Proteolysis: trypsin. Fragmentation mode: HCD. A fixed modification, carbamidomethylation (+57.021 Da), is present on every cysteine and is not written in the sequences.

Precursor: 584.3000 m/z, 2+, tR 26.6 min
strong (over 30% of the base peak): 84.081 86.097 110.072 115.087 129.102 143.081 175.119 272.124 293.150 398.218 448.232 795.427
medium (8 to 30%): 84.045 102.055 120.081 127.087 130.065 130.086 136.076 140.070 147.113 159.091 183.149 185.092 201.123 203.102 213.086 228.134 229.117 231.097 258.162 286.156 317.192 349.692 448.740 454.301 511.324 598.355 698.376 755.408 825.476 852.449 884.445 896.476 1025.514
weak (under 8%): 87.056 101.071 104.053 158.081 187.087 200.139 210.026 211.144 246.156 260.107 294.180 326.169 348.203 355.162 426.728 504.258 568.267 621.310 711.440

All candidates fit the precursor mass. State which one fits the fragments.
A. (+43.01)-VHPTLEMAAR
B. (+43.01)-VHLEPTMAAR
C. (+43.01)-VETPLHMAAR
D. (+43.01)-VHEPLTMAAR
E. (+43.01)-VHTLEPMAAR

Pick C, (+43.01)-VETPLHMAAR.

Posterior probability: 0.99
Peak annotations:
175.119  y1 +R
246.156  y2 +A
317.192  y3 +A
448.232  y4 +M
293.150  y5 2+ +H
698.376  y6 +L
349.692  y6 2+
795.427  y7 +P
398.218  y7 2+
896.476  y8 +T
448.740  y8 2+
1025.514  y9 +E
143.081  b1 +(+43.01)-V
272.124  b2 +E
568.267  y5-NH3
504.258  y9-H2O 2+
355.162  b3-H2O
115.087  a1
183.149  internal PL-CO
203.102  internal ET-CO
211.144  internal PL
213.086  internal ET-H2O
231.097  internal ET
348.203  internal PLH
84.045  Imm-E-H2O
86.097  Imm-L/I
102.055  Imm-E
104.053  Imm-M
110.072  Imm-H